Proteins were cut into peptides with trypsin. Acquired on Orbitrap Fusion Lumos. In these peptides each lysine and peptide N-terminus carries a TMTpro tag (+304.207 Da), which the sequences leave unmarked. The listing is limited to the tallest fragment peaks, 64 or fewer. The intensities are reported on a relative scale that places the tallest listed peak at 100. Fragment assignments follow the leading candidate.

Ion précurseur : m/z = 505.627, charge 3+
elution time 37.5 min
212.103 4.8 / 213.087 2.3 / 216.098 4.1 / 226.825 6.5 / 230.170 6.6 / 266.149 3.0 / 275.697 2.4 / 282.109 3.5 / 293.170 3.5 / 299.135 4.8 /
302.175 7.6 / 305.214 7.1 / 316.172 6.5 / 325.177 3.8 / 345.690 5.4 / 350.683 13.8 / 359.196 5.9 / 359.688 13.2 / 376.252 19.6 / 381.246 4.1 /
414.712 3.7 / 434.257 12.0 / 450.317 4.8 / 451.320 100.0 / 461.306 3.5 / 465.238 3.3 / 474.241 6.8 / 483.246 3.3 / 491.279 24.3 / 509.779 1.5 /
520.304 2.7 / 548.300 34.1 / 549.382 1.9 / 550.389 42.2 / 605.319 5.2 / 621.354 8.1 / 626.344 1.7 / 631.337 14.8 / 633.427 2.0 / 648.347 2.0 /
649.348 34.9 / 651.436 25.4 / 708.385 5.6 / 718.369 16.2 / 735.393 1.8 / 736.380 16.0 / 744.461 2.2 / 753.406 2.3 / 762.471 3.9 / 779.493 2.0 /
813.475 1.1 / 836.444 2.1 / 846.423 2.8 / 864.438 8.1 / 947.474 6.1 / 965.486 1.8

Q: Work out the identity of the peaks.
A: 216.098: int(SQ), 275.697: y2²⁺, 305.214: cleaved tag, 376.252: b1, 381.246: y4-H2O²⁺, 451.320: y1, 491.279: b2, 520.304: a3, 548.300: b3, 550.389: y2, 621.354: a4, 631.337: b4-H2O, 633.427: y3-H2O, 649.348: b4, 651.436: y3, 708.385: a5, 718.369: b5-H2O, 736.380: b5, 762.471: y4-NH3, 779.493: y4, 836.444: a6, 846.423: b6-H2O, 864.438: b6, 947.474: b7-H2O, 965.486: b7

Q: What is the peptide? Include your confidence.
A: AN(+0.98)GTSQTVK, probability 0.99

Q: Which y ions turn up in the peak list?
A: y1, y2, y3 and y4.

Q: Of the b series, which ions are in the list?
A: b1, b2, b3, b4, b5, b6 and b7.